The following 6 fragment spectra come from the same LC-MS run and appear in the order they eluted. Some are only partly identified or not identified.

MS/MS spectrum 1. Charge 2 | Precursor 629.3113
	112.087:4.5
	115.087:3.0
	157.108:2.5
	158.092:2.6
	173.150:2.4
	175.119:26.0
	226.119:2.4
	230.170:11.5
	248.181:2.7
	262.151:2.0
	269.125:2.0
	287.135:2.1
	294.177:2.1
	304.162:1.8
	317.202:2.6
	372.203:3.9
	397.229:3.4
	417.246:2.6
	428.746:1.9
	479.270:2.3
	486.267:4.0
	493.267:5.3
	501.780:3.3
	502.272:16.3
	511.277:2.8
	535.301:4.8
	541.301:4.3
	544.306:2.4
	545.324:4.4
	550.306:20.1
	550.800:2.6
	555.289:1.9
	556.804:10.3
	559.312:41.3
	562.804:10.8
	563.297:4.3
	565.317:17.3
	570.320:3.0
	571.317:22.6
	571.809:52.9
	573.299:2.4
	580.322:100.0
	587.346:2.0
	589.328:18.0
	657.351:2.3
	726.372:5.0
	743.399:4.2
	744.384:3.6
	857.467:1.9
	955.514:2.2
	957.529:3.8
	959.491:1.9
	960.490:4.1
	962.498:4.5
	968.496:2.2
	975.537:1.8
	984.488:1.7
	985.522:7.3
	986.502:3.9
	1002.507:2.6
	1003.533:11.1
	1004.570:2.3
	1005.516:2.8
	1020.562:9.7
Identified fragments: 112.087 [immonium R-NH3]; 157.108 [y1-H2O]; 158.092 [y1-NH3]; 175.119 [y1]; 230.170 [tag ion]; 287.135 [y2-NH3]; 304.162 [y2]; 317.202 [b1]; 372.203 [b5-H3PO4^2]; 417.246 [y3]; 428.746 [b6-H3PO4^2]; 486.267 [y4-H3PO4]; 493.267 [b7-H3PO4^2]; 570.320 [b3-NH3]; 573.299 [y5-H3PO4]; 580.322 [p-H3PO4^2]; 587.346 [b3]; 657.351 [b4-NH3]; 743.399 [b5-H3PO4]; 985.522 [b7-H3PO4]
Matches:
  [TMT6plex]-SNRSS[Phospho]IER	0.95
Elemental formula: C44[13C]4H86N16[15N]O20P
Monoisotopic mass: 1256.6077 Da
Bond coverage: 5 of 7

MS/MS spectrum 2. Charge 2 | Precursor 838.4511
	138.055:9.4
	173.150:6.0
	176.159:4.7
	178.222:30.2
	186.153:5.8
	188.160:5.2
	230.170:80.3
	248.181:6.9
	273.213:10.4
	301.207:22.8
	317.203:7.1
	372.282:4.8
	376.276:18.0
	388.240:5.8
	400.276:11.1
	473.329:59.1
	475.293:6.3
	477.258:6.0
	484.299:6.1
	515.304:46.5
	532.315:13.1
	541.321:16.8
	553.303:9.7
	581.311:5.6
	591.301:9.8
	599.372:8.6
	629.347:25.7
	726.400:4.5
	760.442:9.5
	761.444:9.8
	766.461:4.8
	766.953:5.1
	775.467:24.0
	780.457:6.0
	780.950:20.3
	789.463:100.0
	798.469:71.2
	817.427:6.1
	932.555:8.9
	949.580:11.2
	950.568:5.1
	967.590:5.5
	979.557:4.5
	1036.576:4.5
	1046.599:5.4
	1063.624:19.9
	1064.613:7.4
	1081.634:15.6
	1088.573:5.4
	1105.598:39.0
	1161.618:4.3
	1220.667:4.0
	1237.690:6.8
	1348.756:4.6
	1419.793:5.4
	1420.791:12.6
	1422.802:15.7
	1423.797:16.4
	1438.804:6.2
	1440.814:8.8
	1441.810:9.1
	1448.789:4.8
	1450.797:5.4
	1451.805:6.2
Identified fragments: 230.170 [tag ion]; 273.213 [a1]; 301.207 [b1]; 372.282 [a2]; 376.276 [y1]; 400.276 [b2]; 473.329 [y2]; 475.293 [y7-H3PO4^2]; 515.304 [b3]; 532.315 [y8-H3PO4^2]; 553.303 [b9-H3PO4^2]; 599.372 [y4-H3PO4]; 629.347 [b4]; 726.400 [b5]; 789.463 [p-H3PO4^2]; 949.580 [y7-H3PO4]; 979.557 [b7]; 1036.576 [b8]; 1063.624 [y8-H3PO4]; 1105.598 [b9-H3PO4]
Matches:
  [TMT6plex]-AVDNPPRGS[Phospho]PK[TMT6plex]	0.99
Elemental formula: C64[13C]8H121N18[15N]2O23P
Monoisotopic mass: 1674.8860 Da
Bond coverage: 9 of 10

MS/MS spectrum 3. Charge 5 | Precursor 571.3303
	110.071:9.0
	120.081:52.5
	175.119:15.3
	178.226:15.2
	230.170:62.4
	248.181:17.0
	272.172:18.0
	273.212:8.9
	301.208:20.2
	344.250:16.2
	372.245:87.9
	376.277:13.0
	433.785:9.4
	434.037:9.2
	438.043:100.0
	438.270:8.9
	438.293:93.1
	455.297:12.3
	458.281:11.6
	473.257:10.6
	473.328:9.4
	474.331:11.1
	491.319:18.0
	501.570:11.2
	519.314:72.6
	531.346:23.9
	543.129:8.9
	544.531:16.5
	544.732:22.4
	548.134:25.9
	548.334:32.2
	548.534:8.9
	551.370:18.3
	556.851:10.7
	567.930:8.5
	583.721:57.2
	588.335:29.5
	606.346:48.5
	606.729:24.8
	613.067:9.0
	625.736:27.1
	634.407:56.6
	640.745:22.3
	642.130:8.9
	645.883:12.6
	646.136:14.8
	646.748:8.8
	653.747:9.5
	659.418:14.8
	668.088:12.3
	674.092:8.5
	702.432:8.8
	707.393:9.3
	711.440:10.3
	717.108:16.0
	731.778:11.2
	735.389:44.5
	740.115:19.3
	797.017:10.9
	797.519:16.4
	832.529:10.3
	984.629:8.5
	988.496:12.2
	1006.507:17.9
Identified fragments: 120.081 [immonium F]; 175.119 [y1]; 230.170 [tag ion]; 272.172 [y2]; 273.212 [a1]; 301.208 [b1]; 344.250 [a2]; 372.245 [b2]; 491.319 [a3]; 519.314 [b3]; 551.370 [y8^3]; 567.930 [p-NH3^5]; 583.721 [y9^3]; 588.335 [b4-H2O]; 606.346 [b4]; 707.393 [a5]; 735.389 [b5]; 1006.507 [b8-H3PO4]
Matches:
  [TMT6plex]-AAFSETTS[Phospho]PPK[TMT6plex]K[TMT6plex]PNK[TMT6plex]PR	0.70
  [TMT6plex]-AAFSETT[Phospho]SPPK[TMT6plex]K[TMT6plex]PNK[TMT6plex]PR	0.20
  [TMT6plex]-AAFSET[Phospho]TSPPK[TMT6plex]K[TMT6plex]PNK[TMT6plex]PR	0.05
The fragments leave the site open.

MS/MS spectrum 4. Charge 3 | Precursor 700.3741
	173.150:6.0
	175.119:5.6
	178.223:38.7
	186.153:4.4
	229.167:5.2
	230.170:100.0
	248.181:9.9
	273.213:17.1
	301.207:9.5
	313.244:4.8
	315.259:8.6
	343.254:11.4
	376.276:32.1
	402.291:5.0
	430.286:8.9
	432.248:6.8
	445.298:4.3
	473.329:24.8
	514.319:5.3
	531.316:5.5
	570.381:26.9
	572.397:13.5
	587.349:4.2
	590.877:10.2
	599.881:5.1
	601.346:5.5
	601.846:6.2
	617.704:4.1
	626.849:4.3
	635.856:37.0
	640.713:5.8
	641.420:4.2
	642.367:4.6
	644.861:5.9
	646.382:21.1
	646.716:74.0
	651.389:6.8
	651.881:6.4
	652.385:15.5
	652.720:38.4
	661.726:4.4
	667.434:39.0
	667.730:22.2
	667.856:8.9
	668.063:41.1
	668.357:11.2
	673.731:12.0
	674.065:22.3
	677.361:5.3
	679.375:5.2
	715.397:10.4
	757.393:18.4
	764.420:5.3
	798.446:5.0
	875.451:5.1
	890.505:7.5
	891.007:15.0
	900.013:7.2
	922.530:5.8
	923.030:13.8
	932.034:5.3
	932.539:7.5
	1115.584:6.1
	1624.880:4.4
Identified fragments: 230.170 [tag ion]; 315.259 [a1]; 343.254 [b1]; 376.276 [y1]; 402.291 [a2]; 430.286 [b2]; 473.329 [y2]; 570.381 [y3]; 587.349 [y6-H2O^2]; 590.877 [y7-H3PO4^2]; 642.367 [b4-CH4SO]; 667.434 [y4]; 667.856 [b8-H3PO4^2]; 668.357 [b8-H3PO4^2 13C]; 757.393 [b5-CH4SO]
Matches:
  [TMT6plex]-LSM[Oxidation]EDSK[TMT6plex]S[Phospho]PPPK[TMT6plex]	0.70
  [TMT6plex]-LSM[Oxidation]EDS[Phospho]K[TMT6plex]SPPPK[TMT6plex]	0.30
The fragments leave the site open.

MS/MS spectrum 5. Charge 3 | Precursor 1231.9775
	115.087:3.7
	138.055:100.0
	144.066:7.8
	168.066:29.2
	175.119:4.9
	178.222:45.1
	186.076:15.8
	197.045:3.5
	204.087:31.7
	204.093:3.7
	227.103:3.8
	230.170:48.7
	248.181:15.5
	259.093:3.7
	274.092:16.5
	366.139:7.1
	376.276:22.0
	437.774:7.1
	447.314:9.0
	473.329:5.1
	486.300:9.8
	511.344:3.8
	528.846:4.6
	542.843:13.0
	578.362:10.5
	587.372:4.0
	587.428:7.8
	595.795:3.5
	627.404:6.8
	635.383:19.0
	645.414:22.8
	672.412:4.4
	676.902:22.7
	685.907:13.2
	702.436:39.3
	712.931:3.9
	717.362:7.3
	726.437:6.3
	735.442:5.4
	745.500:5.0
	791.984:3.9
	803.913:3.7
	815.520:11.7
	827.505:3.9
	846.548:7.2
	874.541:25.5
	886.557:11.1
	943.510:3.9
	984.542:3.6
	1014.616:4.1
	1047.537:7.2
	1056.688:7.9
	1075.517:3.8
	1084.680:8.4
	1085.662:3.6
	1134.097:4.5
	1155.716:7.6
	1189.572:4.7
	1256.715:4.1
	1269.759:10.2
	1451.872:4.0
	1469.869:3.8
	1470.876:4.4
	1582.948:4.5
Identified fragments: 227.103 [EP internal]; 230.170 [tag ion]; 259.093 [EE internal]; 376.276 [y1]; 437.774 [b4^2]; 447.314 [y2]; 486.300 [b5^2]; 542.843 [b6^2]; 578.362 [b7^2]; 587.428 [b1]; 627.404 [y4-H2O]; 635.383 [b8^2]; 645.414 [y4]; 676.902 [b9-H2O^2]; 685.907 [b9^2]; 702.436 [y5]; 726.437 [b10-H2O^2]; 735.442 [b10^2]; 745.500 [b3]; 791.984 [b11^2]; 815.520 [y6]; 827.505 [b12^2]; 846.548 [a4]; 874.541 [b4]; 886.557 [y7]; 1014.616 [y8]; 1056.688 [a6]; 1084.680 [b6]; 1085.662 [y9]; 1155.716 [b7]; 1256.715 [y11]; 1269.759 [b8]; 1451.872 [b10-H2O]; 1469.869 [b10]; 1470.876 [b10 13C]; 1582.948 [b11]
Matches:
  [TMT6plex]-K[TMT6plex]SAEPLANTVLAS[Phospho]ETEEEGNAQALGPTAK[TMT6plex]	0.55
  [TMT6plex]-K[TMT6plex]SAEPLANTVLASET[Phospho]EEEGNAQALGPTAK[TMT6plex]	0.40
The fragments leave the site open.

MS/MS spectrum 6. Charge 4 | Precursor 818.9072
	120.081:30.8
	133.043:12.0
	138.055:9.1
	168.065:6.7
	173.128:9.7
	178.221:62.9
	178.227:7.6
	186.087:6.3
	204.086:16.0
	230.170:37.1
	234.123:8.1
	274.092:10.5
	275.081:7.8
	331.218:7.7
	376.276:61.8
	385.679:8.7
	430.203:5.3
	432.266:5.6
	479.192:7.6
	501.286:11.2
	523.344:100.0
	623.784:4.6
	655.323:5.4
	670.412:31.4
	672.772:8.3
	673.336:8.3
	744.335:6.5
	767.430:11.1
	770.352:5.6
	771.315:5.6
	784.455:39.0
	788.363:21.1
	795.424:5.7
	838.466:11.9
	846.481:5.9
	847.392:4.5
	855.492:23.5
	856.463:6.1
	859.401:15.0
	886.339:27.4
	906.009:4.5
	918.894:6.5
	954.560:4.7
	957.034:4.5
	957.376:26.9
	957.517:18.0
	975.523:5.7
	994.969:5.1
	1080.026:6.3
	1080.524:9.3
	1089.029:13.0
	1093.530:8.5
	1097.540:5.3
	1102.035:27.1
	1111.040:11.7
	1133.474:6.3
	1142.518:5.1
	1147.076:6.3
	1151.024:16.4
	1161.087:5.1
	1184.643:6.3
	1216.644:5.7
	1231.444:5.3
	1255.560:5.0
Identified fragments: 120.081 [immonium F]; 133.043 [immonium C(cam)]; 186.087 [AN internal]; 230.170 [tag ion]; 275.081 [C[Carbamidomethyl]N internal]; 331.218 [b1]; 376.276 [y1]; 432.266 [b2]; 501.286 [b3-H3PO4]; 523.344 [y2]; 670.412 [y3]; 673.336 [b5-H3PO4]; 767.430 [y4-NH3]; 771.315 [b5]; 784.455 [y4]; 788.363 [b6-H3PO4]; 838.466 [y5-NH3]; 855.492 [y5]; 859.401 [b7-H3PO4]; 886.339 [b6]; 906.009 [y14-NH3^2]; 954.560 [y6]; 957.376 [b7]; 1111.040 [b19-H3PO4^2]; 1133.474 [b9-H3PO4]; 1151.024 [b19-H2O^2]; 1231.444 [b9]
Matches:
  [TMT6plex]-TTS[Phospho]GDDAC[Carbamidomethyl]NLTSFRPATLTVANFFK[TMT6plex]	0.95
Elemental formula: C135[13C]8H225N34[15N]2O47PS
Monoisotopic mass: 3271.5990 Da
Bond coverage: 12 of 24

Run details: Sample species: Mus musculus. Recorded for this sample: strain: mouse embryonic fibroblasts; material: cells; medium: 25 mM glucose medium; extract: Fe-NTA phosphopeptide enrichment; mixed genotypes: IRE1 knockout and IRE1 knockout with IRE1-HA re-expression. Peptides were generated by digestion with trypsin. The fragmentation method was HCD, and the measurements were made on Orbitrap Fusion Lumos.